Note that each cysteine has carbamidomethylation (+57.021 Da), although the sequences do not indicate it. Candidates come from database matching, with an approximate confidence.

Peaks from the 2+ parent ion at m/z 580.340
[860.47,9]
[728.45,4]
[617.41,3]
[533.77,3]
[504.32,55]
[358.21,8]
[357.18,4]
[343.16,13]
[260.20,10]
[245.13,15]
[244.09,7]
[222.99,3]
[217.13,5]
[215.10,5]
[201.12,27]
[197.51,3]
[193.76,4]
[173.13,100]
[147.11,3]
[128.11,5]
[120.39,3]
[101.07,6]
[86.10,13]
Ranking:
1. SIVDQIPFIK (almost certain, 99%)
PTMs: none; Elemental formula: C55H90N12O15; Explained intensity: 90%; Bonds covered: 6 of 9; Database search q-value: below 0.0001; Observed mass: 1158.665 Da; Residues the ladder does not order: S1-I2, D4-Q5, P7-F8
Peak identities:
mz,ion
147.11,y1 +K
260.20,y2 +I
504.32,y4 +PF
617.41,y5 +I
860.47,y7 +DQ
201.12,b2 +SI
728.45,y6-17
173.13,a2
217.13,int. PF-28
244.09,int. DQ
245.13,int. PF
343.16,int. VDQ
358.21,int. IPF
86.10,L/I immonium
101.07,Q immonium

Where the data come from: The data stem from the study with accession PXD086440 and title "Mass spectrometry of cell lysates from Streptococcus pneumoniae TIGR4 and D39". The study's record names Streptococcus pneumoniae TIGR4 and Streptococcus pneumoniae D39. Recorded for this sample: strain: D39; genotype: wild type; material: cell lysate; extract: size-exclusion fractions 4-5, >10 kDa, SDS-PAGE band. The enzyme used for digestion was trypsin. The data come from Q Exactive HF.